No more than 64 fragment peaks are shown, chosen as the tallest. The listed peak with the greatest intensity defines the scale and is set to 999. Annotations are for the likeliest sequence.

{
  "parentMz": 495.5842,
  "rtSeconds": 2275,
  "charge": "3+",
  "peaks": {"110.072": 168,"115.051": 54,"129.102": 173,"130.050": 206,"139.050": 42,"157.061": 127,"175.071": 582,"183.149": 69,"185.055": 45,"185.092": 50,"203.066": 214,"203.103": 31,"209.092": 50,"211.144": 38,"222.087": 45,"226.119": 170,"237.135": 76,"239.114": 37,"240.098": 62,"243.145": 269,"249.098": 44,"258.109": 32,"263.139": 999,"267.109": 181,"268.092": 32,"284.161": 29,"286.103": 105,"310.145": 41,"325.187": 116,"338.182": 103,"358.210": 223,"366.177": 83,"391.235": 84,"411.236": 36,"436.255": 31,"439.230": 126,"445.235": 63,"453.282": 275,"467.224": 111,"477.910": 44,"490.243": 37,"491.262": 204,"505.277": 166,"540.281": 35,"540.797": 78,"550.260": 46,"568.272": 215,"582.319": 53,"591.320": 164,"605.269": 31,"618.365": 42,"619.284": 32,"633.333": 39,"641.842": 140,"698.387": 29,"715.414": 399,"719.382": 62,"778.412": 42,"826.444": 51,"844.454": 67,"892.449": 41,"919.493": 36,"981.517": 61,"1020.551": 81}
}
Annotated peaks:
110.07 → Imm-H
175.07 → a2
183.15 → int(PI-28)
185.06 → b2-18
185.09 → int(TT-18)
203.07 → b2
203.10 → int(TT)
211.14 → int(PI)
237.14 → int(VH)
239.11 → int(HE-28)
243.15 → int(NK)
249.10 → int(HE-18)
263.14 → y2
267.11 → int(HE)
286.10 → b3-18
325.19 → int(PIN)
338.18 → int(TVH)
358.21 → y6^2
366.18 → int(VHE)
391.24 → y3
439.23 → int(TTVH)
453.28 → int(PINK)
467.22 → int(TVHE)
491.26 → y8^2
505.28 → y4
540.80 → y9^2
582.32 → y10-18^2
591.32 → y10^2
618.37 → y5
633.33 → y11-17^2
641.84 → y11^2
698.39 → y6-17
715.41 → y6
826.44 → y7-18
844.45 → y7
981.52 → y8
Possible identities: {"DSTTVHEPINKPF": 0.99}
Modifications: none; Elemental formula: C66H101N17O22; Calculated mass: 1483.7307 Da; Mass error: +0.0 ppm; Matched intensity: 74%; Protein match: Glutamyl-tRNA(Gln) amidotransferase subunit A, mitochondrial (QRSL1, Q9H0R6); Stretches of unproven order: D1-S2, P12-F13

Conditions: Material from Homo sapiens was analysed. Fragmentation | HCD.